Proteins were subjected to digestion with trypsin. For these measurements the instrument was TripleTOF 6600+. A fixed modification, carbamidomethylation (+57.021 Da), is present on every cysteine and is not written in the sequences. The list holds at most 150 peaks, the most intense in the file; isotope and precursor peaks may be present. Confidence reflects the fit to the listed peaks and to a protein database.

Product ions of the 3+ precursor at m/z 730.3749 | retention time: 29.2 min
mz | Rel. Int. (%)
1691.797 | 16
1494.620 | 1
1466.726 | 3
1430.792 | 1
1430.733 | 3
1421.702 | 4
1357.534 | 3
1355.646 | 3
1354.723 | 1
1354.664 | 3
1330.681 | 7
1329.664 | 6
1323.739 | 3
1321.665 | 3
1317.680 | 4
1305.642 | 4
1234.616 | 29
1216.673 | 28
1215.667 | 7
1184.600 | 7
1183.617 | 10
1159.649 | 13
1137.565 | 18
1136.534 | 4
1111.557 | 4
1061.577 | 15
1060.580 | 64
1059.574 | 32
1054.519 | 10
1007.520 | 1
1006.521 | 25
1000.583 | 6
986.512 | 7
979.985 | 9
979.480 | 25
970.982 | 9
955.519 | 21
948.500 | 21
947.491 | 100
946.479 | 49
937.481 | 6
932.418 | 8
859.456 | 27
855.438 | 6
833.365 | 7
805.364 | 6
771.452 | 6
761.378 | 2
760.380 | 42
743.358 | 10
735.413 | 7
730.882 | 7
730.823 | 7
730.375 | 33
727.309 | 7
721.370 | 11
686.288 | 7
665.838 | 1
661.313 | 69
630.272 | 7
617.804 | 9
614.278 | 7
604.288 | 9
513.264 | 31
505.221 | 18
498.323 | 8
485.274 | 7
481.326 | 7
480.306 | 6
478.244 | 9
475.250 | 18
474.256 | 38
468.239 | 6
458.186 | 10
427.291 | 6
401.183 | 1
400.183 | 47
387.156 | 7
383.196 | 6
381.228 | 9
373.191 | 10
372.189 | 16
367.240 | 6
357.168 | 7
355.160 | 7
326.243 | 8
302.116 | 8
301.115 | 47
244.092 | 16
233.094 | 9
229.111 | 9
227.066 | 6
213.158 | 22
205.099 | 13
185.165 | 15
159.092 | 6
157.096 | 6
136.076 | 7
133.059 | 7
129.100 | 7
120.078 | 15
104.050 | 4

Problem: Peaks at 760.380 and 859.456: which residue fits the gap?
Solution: A gap of 99.076 fits valine (V), residue mass 99.068.

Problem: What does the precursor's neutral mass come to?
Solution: Applying (m/z − 1.00728) × 3 yields 2188.103 Da.

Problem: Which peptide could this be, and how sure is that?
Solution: VIITAPSSDAPMFVVGVNEDK 99%

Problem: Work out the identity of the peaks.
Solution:
- imm. M, 104.050
- imm. F, 120.078
- y1-18, 129.100
- a2, 185.165
- b2, 213.158
- b3, 326.243
- y7-17^2, 372.189
- internal GVNE, 400.183
- internal GVNE+i, 401.183
- b4, 427.291
- internal VNED, 458.186
- b5, 498.323
- y4, 505.221
- y5, 604.288
- y11^2, 617.804
- y6, 661.313
- p^3, 730.375
- y7-17, 743.358
- y7, 760.380
- y7+i, 761.378
- y8, 859.456
- b10-18, 937.481
- b10, 955.519
- y9, 1006.521
- y9+i, 1007.520
- y10, 1137.565
- b12, 1183.617
- y11, 1234.616
- y12, 1305.642
- b13, 1330.681
- y16, 1691.797

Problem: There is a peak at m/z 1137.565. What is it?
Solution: m/z 1137.565 is due to y10, that is, the last 10 residues (MFVVGVNEDK), charge 1+.